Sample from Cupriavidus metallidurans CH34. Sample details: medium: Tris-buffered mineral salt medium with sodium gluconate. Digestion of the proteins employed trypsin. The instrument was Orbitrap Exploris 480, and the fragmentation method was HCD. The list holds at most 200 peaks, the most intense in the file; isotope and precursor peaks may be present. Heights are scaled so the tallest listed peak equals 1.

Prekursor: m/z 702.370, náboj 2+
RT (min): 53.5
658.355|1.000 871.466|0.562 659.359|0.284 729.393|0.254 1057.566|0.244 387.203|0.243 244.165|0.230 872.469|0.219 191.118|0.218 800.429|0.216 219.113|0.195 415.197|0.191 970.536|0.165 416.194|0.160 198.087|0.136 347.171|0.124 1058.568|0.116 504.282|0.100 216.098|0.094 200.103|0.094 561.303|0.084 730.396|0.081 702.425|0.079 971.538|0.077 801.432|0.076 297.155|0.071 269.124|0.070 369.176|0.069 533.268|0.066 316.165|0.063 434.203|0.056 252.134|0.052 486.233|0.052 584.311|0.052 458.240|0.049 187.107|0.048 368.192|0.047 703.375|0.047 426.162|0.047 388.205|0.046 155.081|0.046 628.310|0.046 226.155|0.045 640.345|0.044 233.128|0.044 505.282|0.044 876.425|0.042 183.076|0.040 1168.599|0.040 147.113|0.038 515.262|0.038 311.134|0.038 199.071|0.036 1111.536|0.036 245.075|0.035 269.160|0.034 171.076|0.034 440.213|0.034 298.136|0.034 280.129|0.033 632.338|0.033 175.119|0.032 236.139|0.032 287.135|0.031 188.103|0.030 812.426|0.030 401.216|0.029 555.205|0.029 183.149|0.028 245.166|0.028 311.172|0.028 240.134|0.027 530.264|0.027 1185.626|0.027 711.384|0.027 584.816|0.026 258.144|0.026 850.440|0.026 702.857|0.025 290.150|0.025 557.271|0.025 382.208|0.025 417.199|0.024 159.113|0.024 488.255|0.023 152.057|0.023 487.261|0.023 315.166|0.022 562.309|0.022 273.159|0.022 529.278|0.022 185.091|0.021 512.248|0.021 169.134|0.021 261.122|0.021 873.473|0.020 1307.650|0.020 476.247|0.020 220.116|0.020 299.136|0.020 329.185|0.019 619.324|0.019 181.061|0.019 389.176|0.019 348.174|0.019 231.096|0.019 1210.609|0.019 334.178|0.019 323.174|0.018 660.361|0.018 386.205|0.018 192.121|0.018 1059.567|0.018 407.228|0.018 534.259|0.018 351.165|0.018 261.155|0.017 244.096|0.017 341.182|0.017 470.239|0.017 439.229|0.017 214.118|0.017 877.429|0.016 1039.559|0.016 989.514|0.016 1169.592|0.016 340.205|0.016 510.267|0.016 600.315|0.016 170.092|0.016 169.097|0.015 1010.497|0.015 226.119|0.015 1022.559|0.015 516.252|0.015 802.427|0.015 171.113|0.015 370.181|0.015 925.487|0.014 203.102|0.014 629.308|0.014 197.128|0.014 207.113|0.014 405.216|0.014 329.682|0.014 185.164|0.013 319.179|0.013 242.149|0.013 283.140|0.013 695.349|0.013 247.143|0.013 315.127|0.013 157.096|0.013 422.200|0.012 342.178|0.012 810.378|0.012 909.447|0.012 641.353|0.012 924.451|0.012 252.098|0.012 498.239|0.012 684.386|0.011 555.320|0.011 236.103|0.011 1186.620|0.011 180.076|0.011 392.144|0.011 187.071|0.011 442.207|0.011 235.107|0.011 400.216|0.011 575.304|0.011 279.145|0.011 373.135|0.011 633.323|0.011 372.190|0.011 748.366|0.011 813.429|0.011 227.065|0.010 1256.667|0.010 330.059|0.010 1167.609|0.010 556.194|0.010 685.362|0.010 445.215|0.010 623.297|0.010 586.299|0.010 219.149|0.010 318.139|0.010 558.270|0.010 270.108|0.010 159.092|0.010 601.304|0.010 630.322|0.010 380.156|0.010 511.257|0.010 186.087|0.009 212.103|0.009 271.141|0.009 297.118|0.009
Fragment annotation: 147.11 y1 +K, 244.17 y2 +P, 407.23 y3 +Y, 504.28 y4 +P, 561.30 y5 +G, 658.36 y6 +P, 729.39 y7 +A, 800.43 y8 +A, 871.47 y9 +A, 970.54 y10 +V, 1057.57 y11 +S, 1185.63 y12 +Q, 1256.67 y13 +A, 219.11 b2 +FA, 347.17 b3 +Q, 434.20 b4 +S, 533.27 b5 +V, 226.16 y2-H2O, 1039.56 y11-H2O, 1167.61 y12-H2O, 1168.60 y12-NH3, 584.31 y12-H2O++, 416.19 b4-H2O, 515.26 b5-H2O, 586.30 b6-H2O, 191.12 a2, 319.18 a3, 155.08 internal-PG, 159.11 internal-SV-CO, 169.10 internal-AP, 171.11 internal-VA, 187.11 internal-SV, 188.10 internal-QS-CO, 198.09 internal-QS-H2O, 200.10 internal-AQ, 214.12 internal-AAA, 216.10 internal-QS, 226.12 internal-APG, 233.13 internal-PY-CO, 240.13 internal-AAP, 242.15 internal-VAA, 252.13 internal-PGP, 258.14 internal-SVA, 261.12 internal-PY, 269.12 internal-AQS-H2O, 287.14 internal-AQS, 297.16 internal-AAPG, 311.17 internal-AAAP, 315.17 internal-QSV, 323.17 internal-APGP, 329.19 internal-SVAA, 386.21 internal-AQSV, 415.20 internal-PGPY, 512.25 internal-PGPYP, 192.12 a2 iso1, 220.12 b2 iso1, 245.17 y2 iso1, 348.17 b3 iso1, 417.20 b4-H2O iso1, 505.28 y4 iso1, 562.31 y5 iso1, 584.82 y12-H2O++ iso1, 659.36 y6 iso1, 660.36 y6 iso2, 730.40 y7 iso1, 801.43 y8 iso1, 872.47 y9 iso1, 873.47 y9 iso2, 971.54 y10 iso1, 1058.57 y11 iso1, 1059.57 y11 iso2, 1186.62 y12 iso1
Hits:
#1 FAQSVAAAPGPYPK | confident
Modifications: none | Intensity explained: 69% | Backbone bonds with an ion: 13 of 13 | Measured neutral mass: 1402.725 Da | Residues the ladder does not order: none